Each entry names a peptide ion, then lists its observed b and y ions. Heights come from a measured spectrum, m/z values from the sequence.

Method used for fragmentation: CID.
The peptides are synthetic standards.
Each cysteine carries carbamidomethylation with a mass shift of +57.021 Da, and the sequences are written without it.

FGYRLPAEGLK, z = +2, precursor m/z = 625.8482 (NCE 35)
205.097 [1] [b2] / 259.153 [1] [y5++] / 260.197 [6] [y2] / 317.218 [41] [y3] / 319.176 [1] [b5++] / 364.221 [1] [y7++] / 368.160 [4] [b3] / 403.221 [9] [b7++] / 442.272 [3] [y8++] / 446.261 [11] [y4] /
496.253 [27] [b9++] / 517.298 [5] [y5] / 524.262 [37] [b4] / 552.314 [9] [y10++] / 552.795 [14] [b10++] / 614.351 [30] [y6] / 637.346 [13] [b5] / 727.435 [18] [y7] / 734.398 [3] [b6] / 805.436 [24] [b7] /
883.536 [4] [y8] / 934.478 [94] [b8] / 991.500 [63] [b9] / 1046.599 [3] [y9] / 1103.621 [5] [y10] / 1104.584 [100] [b10]

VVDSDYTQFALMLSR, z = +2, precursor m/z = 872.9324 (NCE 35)
262.151 [19] [y2] / 314.171 [5] [b3] / 375.235 [32] [y3] / 401.203 [8] [b4] / 419.236 [2] [y7++] / 483.265 [3] [y8++] / 506.276 [78] [y4] / 516.230 [28] [b5] / 533.789 [5] [y9++] / 615.321 [9] [y10++] /
619.360 [84] [y5] / 679.293 [22] [b6] / 690.397 [92] [y6] / 773.864 [47] [y13++] / 780.341 [30] [b7] / 823.398 [53] [y14++] / 837.465 [100] [y7] / 908.400 [40] [b8] / 965.524 [61] [y8] / 1055.468 [51] [b9] /
1066.571 [87] [y9] / 1126.505 [38] [b10] / 1229.635 [82] [y10] / 1239.589 [38] [b11] / 1344.662 [26] [y11] / 1370.630 [40] [b12] / 1431.694 [19] [y12] / 1483.714 [45] [b13] / 1546.721 [37] [y13] / 1570.746 [9] [b14] /
1645.789 [1] [y14]

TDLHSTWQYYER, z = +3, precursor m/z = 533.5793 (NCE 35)
175.119 [2] [y1] / 217.082 [3] [b2] / 234.116 [2] [y3++] / 304.162 [7] [y2] / 315.648 [11] [y4++] / 328.156 [1] [b6++] / 330.166 [1] [b3] / 379.677 [14] [y5++] / 421.196 [34] [b7++] / 467.225 [60] [y3] /
472.717 [6] [y6++] / 485.225 [59] [b8++] / 523.241 [2] [y7++] / 554.257 [1] [b5] / 566.757 [27] [y8++] / 630.288 [100] [y4] / 635.286 [2] [y9++] / 648.288 [4] [b10++] / 655.305 [7] [b6] / 691.828 [13] [y10++] /
712.810 [2] [b11++] / 749.341 [3] [y11++] / 758.347 [26] [y5] / 841.384 [15] [b7] / 944.426 [1] [y6] / 969.442 [10] [b8] / 1045.474 [1] [y7] / 1132.506 [1] [y8] / 1295.569 [1] [b10]

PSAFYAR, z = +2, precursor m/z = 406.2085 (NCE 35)
175.119 [5] [y1] / 185.092 [24] [b2] / 246.156 [5] [y2] / 256.129 [10] [b3] / 278.648 [1] [y4++] / 314.166 [1] [y5++] / 409.219 [1] [y3] / 556.288 [38] [y4] / 566.261 [2] [b5] / 627.325 [100] [y5] /
637.298 [2] [b6] / 714.357 [66] [y6]

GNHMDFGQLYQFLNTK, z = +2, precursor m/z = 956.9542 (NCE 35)
309.131 [7] [b3] / 362.203 [13] [y3] / 440.171 [11] [b4] / 444.177 [1] [b8++] / 475.287 [12] [y4] / 500.719 [1] [b9++] / 555.198 [21] [b5] / 582.251 [1] [b10++] / 606.325 [1] [y10++] / 622.356 [29] [y5] /
646.280 [1] [b11++] / 679.859 [1] [y11++] / 702.266 [27] [b6] / 719.814 [2] [b12++] / 737.372 [2] [y12++] / 750.414 [26] [y6] / 759.288 [10] [b7] / 776.356 [4] [b13++] / 802.893 [2] [y13++] / 871.422 [100] [y14++] /
883.901 [4] [b15++] / 887.346 [22] [b8] / 913.478 [51] [y7] / 1000.431 [32] [b9] / 1026.562 [30] [y8] / 1154.620 [12] [y9] / 1163.494 [29] [b10] / 1211.642 [61] [y10] / 1291.552 [24] [b11] / 1358.710 [43] [y11] /
1438.621 [17] [b12] / 1473.737 [50] [y12] / 1551.705 [23] [b13] / 1604.778 [27] [y13] / 1665.748 [7] [b14] / 1741.837 [1] [y14] / 1766.796 [1] [b15]

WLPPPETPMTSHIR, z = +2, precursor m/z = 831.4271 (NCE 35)
288.203 [1] [y2] / 300.171 [24] [b2] / 397.223 [13] [b3] / 421.221 [8] [y7++] / 425.262 [2] [y3] / 471.745 [4] [y8++] / 494.276 [4] [b4] / 512.294 [2] [y4] / 536.266 [2] [y9++] / 584.793 [96] [y10++] /
591.329 [2] [b5] / 613.342 [3] [y5] / 720.372 [7] [b6] / 738.387 [27] [y13++] / 744.371 [3] [b13++] / 744.382 [3] [y6] / 821.419 [18] [b7] / 841.435 [38] [y7] / 918.472 [1] [b8] / 942.483 [22] [y8] /
1049.512 [4] [b9] / 1071.525 [3] [y9] / 1150.560 [2] [b10] / 1168.578 [43] [y10] / 1237.592 [1] [b11] / 1265.631 [98] [y11] / 1362.683 [100] [y12] / 1374.651 [1] [b12] / 1487.735 [7] [b13]